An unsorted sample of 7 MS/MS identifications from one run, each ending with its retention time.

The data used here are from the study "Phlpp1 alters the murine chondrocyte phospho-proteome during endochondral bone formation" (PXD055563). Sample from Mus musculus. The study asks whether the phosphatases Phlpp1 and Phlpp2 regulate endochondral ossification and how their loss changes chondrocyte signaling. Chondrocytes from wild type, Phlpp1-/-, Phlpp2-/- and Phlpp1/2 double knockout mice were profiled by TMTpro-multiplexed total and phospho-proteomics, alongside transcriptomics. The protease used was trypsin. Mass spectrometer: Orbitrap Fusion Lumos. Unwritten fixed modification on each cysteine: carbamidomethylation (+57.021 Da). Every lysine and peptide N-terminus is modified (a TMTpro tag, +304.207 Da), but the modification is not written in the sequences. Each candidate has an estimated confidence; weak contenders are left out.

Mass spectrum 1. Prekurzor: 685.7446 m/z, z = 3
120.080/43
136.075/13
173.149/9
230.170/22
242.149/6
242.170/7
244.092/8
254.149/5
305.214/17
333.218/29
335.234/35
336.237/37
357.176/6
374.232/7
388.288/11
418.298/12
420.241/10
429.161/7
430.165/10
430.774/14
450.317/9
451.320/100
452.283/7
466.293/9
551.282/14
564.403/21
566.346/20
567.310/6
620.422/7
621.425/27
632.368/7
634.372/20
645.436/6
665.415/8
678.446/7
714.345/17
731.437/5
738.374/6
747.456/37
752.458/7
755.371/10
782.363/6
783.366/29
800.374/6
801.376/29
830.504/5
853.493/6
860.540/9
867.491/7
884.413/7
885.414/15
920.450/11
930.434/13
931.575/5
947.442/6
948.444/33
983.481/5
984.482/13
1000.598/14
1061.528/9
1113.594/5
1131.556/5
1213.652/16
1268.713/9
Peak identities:
305.214	tag ion
451.320	y1
566.346	y2
634.372	b3
665.415	y3
747.456	b4
853.493	y5
860.540	b5
931.575	b6
1000.598	b7-H2O
Rank 1: TIDILASLATSVDK (very high, 99%)
Probable co-eluting peptide: DMYSFLQDMGLK, 3+, precursor 686.03. Ions: b2 551.282, y2 564.403, y3 621.425, b3 714.345, b4 801.376, y5 867.491, b5 948.444, b6 1061.528
Retention time: 125.3 min

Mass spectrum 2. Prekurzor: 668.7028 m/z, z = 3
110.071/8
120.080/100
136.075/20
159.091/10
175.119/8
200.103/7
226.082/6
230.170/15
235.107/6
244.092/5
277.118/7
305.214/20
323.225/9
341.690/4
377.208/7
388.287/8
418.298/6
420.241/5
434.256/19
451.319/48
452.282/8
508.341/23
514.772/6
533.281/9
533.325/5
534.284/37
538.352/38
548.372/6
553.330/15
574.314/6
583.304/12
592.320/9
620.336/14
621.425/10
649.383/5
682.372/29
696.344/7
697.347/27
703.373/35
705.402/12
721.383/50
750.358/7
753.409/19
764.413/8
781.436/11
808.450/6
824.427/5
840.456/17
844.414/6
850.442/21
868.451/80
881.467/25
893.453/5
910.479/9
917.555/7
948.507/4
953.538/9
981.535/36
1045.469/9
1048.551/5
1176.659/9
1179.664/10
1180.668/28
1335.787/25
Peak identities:
120.080	imm. F
159.091	imm. W
226.082	int(EN-H2O)
244.092	int(EN)
305.214	tag ion
434.256	b1
451.319	y1
538.352	y2
620.336	b2
649.383	y3-H2O
703.373	b3-H2O
721.383	b3
764.413	y4-NH3
781.436	y4
840.456	a4
850.442	b4-H2O
868.451	b4
893.453	y5-NH3
910.479	y5
953.538	a5
981.535	b5
Rank 1: EWTFIIENESK (very high, 99%)
Retention time: 105.8 min

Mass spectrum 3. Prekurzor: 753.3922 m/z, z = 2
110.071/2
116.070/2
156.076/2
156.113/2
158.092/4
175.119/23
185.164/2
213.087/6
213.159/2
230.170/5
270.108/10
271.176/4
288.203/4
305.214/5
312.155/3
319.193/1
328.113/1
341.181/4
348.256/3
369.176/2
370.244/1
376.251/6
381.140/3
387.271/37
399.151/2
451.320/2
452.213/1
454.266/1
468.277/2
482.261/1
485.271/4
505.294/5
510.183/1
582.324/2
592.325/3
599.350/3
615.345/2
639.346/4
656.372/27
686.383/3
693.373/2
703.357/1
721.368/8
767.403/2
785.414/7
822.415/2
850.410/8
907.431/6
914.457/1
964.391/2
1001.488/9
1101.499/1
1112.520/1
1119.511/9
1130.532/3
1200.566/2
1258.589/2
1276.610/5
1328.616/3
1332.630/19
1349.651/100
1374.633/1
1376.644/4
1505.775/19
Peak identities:
158.092	y1-NH3
175.119	y1
185.164	int(VL-CO)
213.087	int(PD)
213.159	int(VL)
270.108	int(GPD)
271.176	y2-NH3
288.203	y2
305.214	tag ion
312.155	int(PDV)
348.256	a1
369.176	int(GPDV)
370.244	y3-NH3
376.251	b1
387.271	y3
399.151	int(EGPD)
485.271	y4-NH3
505.294	b2
582.324	y5-NH3
592.325	b3
599.350	y5
639.346	y6-NH3
656.372	y6
693.373	a4
703.357	b4-H2O
721.368	b4
767.403	y7-H2O
785.414	y7
822.415	a5
850.410	b5
907.431	b6
914.457	y8
1001.488	y9
1101.499	b8-H2O
1112.520	y10-H2O
1119.511	b8
1130.532	y10
1200.566	b9-H2O
1505.775	precursor
Rank 1: AESEEGPDVLR (very high, 99%)
Retention time: 54.7 min

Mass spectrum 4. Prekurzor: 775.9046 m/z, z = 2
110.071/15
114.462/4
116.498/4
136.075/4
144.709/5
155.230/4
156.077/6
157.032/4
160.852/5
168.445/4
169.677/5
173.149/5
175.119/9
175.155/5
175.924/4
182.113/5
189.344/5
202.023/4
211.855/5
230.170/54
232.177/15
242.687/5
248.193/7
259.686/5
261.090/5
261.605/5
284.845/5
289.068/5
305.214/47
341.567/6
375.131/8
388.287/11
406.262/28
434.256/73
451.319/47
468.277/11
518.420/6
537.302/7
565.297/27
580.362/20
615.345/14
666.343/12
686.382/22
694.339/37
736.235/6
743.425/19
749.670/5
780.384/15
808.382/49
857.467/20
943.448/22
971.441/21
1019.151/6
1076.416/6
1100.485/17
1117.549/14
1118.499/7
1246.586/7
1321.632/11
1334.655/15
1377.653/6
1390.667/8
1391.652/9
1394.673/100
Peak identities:
136.075	imm. Y
261.090	int(ME)
305.214	tag ion
375.131	int(MEN)
406.262	a1
434.256	b1
451.319	y1
537.302	a2
565.297	b2
580.362	y2
666.343	a3
694.339	b3
743.425	y3
780.384	a4
808.382	b4
857.467	y4
943.448	a5
971.441	b5
1100.485	b6
1117.549	y6
Rank 1: EMENYEK (very high, 99%)
Retention time: 54.2 min

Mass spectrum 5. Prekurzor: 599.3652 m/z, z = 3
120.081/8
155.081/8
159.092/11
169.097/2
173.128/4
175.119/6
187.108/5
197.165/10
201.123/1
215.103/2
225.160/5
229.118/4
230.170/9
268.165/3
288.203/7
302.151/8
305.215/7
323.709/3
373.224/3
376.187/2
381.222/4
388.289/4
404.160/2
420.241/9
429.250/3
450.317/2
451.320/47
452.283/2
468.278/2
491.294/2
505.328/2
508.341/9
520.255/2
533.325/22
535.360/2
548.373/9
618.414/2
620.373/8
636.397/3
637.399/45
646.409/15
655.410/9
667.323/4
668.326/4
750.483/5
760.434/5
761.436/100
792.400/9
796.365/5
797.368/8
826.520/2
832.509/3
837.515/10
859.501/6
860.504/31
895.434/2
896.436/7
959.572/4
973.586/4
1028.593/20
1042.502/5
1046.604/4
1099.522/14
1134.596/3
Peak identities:
159.092	imm. W
169.097	int(VS-H2O)
173.128	int(SL-CO)
187.108	int(VS)
201.123	int(SL)
215.103	int(DV)
229.118	int(ID)
305.215	tag ion
420.241	b1
451.320	y1
505.328	a2
533.325	b2
618.414	a3
620.373	y2-NH3
637.399	y2
646.409	b3
750.483	y3
761.436	b4
832.509	a5
837.515	y4
860.504	b5
959.572	b6
1028.593	b7-H2O
1046.604	b7
Rank 1: DLIDVVSLWK (very high, 99%)
Retention time: 125.1 min

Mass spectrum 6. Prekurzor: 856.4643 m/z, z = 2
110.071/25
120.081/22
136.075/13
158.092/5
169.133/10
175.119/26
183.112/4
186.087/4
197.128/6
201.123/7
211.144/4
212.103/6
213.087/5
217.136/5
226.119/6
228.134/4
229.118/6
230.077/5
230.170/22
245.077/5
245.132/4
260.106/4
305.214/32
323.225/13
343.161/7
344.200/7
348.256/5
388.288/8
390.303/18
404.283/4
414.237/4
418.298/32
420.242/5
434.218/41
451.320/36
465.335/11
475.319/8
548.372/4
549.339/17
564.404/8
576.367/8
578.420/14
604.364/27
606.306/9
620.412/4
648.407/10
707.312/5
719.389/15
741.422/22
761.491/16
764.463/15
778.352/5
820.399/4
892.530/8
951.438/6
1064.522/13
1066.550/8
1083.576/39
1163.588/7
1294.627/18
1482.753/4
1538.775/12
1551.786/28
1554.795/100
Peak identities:
158.092	y1-NH3
175.119	y1
305.214	tag ion
344.200	int(MVL)
390.303	a1
418.298	b1
434.218	y3
549.339	b2
620.412	a3
648.407	b3
707.312	y6
761.491	b4
820.399	y7
892.530	b5
951.438	y8
1064.522	y9
1163.588	y10
1294.627	y11
Rank 1: IMVLMLTGDMQR (very high, 99%)
Retention time: 121.2 min

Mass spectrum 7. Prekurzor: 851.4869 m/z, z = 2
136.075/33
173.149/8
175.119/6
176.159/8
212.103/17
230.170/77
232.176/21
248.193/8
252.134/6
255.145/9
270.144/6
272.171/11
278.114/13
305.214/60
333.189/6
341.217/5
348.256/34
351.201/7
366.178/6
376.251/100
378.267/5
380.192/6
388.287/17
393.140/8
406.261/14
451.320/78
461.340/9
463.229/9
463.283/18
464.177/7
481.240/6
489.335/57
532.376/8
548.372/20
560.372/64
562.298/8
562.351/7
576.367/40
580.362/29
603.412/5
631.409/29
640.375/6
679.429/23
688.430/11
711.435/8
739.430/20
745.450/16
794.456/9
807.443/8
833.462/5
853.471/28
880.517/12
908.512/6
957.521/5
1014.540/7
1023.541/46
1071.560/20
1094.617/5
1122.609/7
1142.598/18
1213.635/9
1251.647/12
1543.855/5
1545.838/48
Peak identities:
136.075	imm. Y
278.114	int(GGY)
305.214	tag ion
348.256	a1
376.251	b1
393.140	int(GGYD)
451.320	y1
461.340	a2
489.335	b2
532.376	a3
560.372	b3
562.351	y2-H2O
580.362	y2
603.412	a4
631.409	b4
679.429	y3
688.430	b5
745.450	b6
794.456	y4
880.517	a7
908.512	b7
957.521	y5
1014.540	y6
1023.541	b8
1071.560	y7
1094.617	a9
1122.609	b9
1142.598	y8
1213.635	y9
1251.647	b10
Rank 1: ALAAGGYDVEK (very high, 99%)
Retention time: 72.4 min